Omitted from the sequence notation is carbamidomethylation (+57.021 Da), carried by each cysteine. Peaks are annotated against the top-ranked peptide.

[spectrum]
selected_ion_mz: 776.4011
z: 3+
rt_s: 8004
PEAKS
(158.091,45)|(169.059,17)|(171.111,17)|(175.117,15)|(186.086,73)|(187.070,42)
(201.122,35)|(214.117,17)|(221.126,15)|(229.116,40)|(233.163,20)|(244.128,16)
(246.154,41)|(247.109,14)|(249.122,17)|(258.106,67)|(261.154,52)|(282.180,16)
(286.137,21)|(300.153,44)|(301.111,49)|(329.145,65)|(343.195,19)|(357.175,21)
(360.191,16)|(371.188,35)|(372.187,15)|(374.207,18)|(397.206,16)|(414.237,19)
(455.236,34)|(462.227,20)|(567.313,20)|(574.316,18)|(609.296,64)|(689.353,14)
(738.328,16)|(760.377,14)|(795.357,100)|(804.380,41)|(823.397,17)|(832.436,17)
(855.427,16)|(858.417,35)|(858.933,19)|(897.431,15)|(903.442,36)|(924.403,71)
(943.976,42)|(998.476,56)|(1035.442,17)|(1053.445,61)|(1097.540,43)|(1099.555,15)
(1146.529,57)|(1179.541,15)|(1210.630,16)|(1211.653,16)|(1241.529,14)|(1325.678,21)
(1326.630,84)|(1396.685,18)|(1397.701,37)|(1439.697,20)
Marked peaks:
| m/z | ion |
|---|---|
| 261.154 | y2 |
| 574.316 | y5 |
| 689.353 | y6 |
| 760.377 | y7 |
| 897.431 | y8 |
| 998.476 | y9 |
| 1097.540 | y10 |
| 1210.630 | y11 |
| 1325.678 | y12 |
| 1396.685 | y13 |
| 858.417 | y16^2 |
| 214.117 | b3 |
| 329.145 | b4 |
| 244.128 | y2-NH3 |
| 372.187 | y3-H2O |
| 1099.555 | b12-H2O |
| 258.106 | internal AAD |
| 286.137 | internal DLG |
| 300.153 | internal ADL |
| 343.195 | internal GIAT |
| 357.175 | internal LEN |
| 371.188 | internal AADL |
ID: AAADLGIATFADIVTHADALENK 99%
PTMs: none
Calculated monoisotopic mass: 2326.1805 Da
Precursor error: +0.4 ppm
Bonds covered: 13 of 22
Observed mass: 2326.181 Da
Order not fixed by the main ion series: L5-I7, A8-F10, A19-E21, N22-K23
Apparently also in the isolation window: AFVHWYVGEGMEEGEFSEAR [z=3] - y1 175.117, y2 246.154, b4 455.236, y4 462.227, y5 609.296, y7 795.357, b6 804.380, b7 903.442, y8 924.403, y9 1053.445, b10 1146.529

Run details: Protease used: trypsin. The mass spectrometer was Q Exactive.